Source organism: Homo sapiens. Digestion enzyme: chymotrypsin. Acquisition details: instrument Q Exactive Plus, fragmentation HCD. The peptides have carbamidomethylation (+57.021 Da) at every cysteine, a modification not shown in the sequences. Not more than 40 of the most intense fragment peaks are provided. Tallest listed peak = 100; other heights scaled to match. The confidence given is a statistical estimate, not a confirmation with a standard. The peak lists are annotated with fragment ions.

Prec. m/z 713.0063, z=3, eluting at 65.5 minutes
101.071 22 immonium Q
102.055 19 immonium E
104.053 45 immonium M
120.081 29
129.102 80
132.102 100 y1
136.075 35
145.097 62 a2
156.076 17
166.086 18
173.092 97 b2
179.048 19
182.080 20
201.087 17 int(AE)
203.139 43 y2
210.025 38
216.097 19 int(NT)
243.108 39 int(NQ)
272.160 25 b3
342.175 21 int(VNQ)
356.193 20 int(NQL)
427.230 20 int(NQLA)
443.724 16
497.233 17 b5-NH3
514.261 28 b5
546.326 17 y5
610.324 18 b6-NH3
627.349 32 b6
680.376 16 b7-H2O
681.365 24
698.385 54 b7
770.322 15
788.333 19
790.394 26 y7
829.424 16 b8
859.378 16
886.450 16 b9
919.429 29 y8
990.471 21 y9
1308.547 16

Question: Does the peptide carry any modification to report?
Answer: Nope.

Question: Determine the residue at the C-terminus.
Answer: Leucine or isoleucine [L/I].

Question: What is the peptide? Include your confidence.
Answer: TAVNQLAMGSSSAEDEKNTAL
ID confidence: high